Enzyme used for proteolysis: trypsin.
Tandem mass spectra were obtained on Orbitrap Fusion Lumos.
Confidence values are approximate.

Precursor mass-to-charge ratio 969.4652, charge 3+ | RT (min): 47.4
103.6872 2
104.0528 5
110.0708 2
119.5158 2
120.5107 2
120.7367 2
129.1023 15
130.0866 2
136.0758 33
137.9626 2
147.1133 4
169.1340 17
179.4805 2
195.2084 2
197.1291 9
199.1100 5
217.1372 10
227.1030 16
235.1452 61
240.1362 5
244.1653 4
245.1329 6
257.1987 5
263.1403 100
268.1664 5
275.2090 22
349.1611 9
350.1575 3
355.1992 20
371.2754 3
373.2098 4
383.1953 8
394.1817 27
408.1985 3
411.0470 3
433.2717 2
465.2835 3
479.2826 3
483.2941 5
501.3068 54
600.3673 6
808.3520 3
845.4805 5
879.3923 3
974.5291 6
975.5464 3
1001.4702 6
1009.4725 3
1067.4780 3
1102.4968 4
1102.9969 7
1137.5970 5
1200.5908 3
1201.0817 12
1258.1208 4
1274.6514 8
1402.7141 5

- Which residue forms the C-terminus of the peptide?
  Lysine, written K.

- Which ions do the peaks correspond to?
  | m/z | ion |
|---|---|
| 147.1133 | y1 +K |
| 275.2090 | y2 +K |
| 501.3068 | y4 +PE |
| 600.3673 | y5 +V |
| 845.4805 | y8 +GST |
| 974.5291 | y9 +E |
| 1137.5970 | y10 +Y |
| 1274.6514 | y11 +H |
| 1402.7141 | y12 +Q |
| 1009.4725 | y17++ |
| 1102.4968 | y19++ +AD |
| 1200.5908 | y21++ +PV |
| 263.1403 | b2 +YV |
| 394.1817 | b3 +M |
| 129.1023 | y1-H2O |
| 130.0866 | y1-NH3 |
| 257.1987 | y2-H2O |
| 483.2941 | y4-H2O |
| 245.1329 | b2-H2O |
| 235.1452 | a2 |
| 169.1340 | internal PV-CO |
| 197.1291 | internal PV |
| 199.1100 | internal PE-CO |
| 227.1030 | internal PE |
| 268.1664 | internal PVA |
| 355.1992 | internal PEK |
| 383.1953 | internal PVAD |
| 104.0528 | immonium M |
| 110.0708 | immonium H |
| 136.0758 | immonium Y |
| 1102.9969 | y19++ isotope |

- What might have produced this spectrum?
  YVMLPVADQNNC(cam)VQHYEGSTVPEKK (prob. 0.99)

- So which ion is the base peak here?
  m/z 263.1403 is assigned as b2, that is, the first 2 residues (YV), charge 1+.

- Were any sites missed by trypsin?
  After K24; 1 in total.

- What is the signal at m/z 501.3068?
  m/z 501.3068 is assigned as y4, that is, the last 4 residues (PEKK), charge 1+.

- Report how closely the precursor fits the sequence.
  The calculated m/z equals 969.4652; accordingly, the error equals 0.0 ppm.